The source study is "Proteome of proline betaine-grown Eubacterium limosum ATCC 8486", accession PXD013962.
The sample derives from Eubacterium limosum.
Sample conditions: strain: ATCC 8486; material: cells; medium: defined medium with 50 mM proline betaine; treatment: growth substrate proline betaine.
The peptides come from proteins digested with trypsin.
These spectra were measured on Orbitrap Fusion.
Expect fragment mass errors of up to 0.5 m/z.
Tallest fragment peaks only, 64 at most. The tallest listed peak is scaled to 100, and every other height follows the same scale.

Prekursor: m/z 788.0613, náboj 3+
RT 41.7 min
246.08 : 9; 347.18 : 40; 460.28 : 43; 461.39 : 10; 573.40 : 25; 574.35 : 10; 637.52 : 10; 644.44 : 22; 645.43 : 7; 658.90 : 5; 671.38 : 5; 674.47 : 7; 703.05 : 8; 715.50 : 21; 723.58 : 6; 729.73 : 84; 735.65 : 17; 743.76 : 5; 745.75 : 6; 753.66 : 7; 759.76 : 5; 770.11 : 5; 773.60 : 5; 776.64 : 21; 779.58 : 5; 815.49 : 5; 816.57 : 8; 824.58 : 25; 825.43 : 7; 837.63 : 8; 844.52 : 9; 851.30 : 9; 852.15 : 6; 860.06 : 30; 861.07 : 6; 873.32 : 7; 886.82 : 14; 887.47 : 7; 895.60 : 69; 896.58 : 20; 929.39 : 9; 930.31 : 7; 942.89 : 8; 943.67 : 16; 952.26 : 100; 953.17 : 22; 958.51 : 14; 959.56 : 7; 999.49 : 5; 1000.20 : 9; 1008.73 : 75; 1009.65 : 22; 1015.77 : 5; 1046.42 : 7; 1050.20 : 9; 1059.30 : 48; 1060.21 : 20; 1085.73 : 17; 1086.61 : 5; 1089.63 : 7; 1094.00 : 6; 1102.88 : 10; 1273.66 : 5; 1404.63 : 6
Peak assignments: {"y2": 246.08, "y3": 347.18, "y4 or b5": 460.28, "y5": 573.40, "y5 M+1": 574.35, "b13++": 637.52, "y6": 644.44, "y6 M+1": 645.43, "y12++": 658.90, "b8-H2O": 671.38, "b14++": 703.05, "y7": 715.50, "y13++": 723.58, "b16-H2O++": 815.49, "b16++": 824.58, "y15++": 837.63, "y8": 844.52, "b17++": 860.06, "b18++": 895.60, "y18++ or b19++": 952.26, "y9": 958.51, "y9 M+1": 959.56, "b20-H2O++": 999.49, "b20++": 1008.73, "b11": 1046.42, "b21-H2O++": 1050.20, "b21++": 1059.30, "b22-H2O++": 1085.73, "y10": 1089.63, "y21++": 1102.88, "b13": 1273.66, "b14": 1404.63}
Candidates, best first:
* GTPGFTGADLENLMNEAALLTAR | firm
Mods: none
Chemical formula: C101H164N28O35S
Theoretical neutral mass: 2361.1635 Da
Precursor error: -0.6 ppm
Bond coverage: 12 of 22
Species: Eubacterium limosum
Residues the ladder does not order: G1-T2, P3-A8, D9-L10, N12-L13, A22-R23